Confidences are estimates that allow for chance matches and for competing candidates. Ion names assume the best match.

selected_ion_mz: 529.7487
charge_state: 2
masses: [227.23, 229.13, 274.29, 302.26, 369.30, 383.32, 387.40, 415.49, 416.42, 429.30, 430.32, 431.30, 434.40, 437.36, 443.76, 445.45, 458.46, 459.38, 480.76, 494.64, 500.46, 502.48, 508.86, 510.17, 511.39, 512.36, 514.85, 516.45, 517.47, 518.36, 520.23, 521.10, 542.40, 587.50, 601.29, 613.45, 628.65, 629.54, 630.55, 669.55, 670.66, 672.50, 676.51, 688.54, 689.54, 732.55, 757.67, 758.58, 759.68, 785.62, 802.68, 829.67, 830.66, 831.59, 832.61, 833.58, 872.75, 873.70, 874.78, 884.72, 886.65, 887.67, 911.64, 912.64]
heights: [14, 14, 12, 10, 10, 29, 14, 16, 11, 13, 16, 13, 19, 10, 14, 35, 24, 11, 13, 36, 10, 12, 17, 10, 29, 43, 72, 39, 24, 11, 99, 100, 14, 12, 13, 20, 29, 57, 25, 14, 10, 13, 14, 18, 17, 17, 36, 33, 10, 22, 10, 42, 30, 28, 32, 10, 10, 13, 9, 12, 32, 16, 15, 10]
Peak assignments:
y2 +AH: 227.23
y4 +GV: 383.32
y6 +VF: 629.54
y7 +Q: 757.67
y8 +E: 886.65
b3 +DGE: 302.26
b4 +Q: 430.32
b6 +VF: 676.51
b8 +GV: 832.61
b5-H2O: 511.39
a3: 274.29
parent-H2O 2+: 521.10
y6 iso1: 630.55
b8 iso1: 833.58
y8 iso1: 887.67
Peptide matches:
#1 DGEQVFGVAH | probable
Modifications: none
Chemical formula: C46H67N13O16
Organism: Selaginella moellendorffii
Precursor neutral mass: 1057.483 Da
Specificity: one end was not made by the enzyme

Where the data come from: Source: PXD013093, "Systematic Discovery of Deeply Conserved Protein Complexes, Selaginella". Species of origin: Selaginella moellendorffii. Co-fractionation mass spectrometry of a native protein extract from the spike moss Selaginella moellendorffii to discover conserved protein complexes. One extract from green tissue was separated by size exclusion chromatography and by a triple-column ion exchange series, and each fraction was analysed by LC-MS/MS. Enzyme: trypsin. For these measurements the instrument was Orbitrap Fusion Lumos. Fragment m/z values are accurate only to about 0.5.